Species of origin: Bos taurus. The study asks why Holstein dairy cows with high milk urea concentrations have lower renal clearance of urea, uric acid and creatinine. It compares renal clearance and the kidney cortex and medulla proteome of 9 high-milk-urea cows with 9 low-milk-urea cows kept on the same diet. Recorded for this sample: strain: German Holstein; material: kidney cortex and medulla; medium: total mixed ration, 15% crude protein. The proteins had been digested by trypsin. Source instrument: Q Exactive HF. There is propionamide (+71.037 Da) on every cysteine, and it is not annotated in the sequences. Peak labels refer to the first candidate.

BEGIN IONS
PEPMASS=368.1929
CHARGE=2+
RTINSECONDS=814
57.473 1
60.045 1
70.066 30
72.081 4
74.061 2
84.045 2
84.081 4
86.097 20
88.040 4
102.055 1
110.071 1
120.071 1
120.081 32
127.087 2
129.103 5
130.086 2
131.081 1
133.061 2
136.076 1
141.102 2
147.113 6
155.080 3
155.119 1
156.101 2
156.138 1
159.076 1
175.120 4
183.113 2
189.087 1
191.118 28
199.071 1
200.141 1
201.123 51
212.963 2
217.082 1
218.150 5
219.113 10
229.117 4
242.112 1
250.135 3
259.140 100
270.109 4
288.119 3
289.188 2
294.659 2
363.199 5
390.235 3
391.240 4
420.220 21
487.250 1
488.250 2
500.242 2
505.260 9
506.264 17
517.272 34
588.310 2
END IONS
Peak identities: 175.12: y1; 363.20: y3; 420.22: y4; 517.27: y5; 259.14: y5(2+); 588.31: y6; 294.66: y6(2+); 219.11: b2; 500.24: y5-17; 250.14: y5-18(2+); 191.12: a2; 127.09: int(PG-28); 155.08: int(PG); 189.09: int(ST); 242.11: int(PGS); 60.05: imm(S); 70.07: imm(P); 74.06: imm(T); 120.08: imm(F)
Suggested sequence: FAPGSTR
Confidence in the match: high, 95%
PTMs: none; Error: +0.1 ppm; Intensity explained: 61%; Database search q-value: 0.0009; Order taken from the database: S5-T6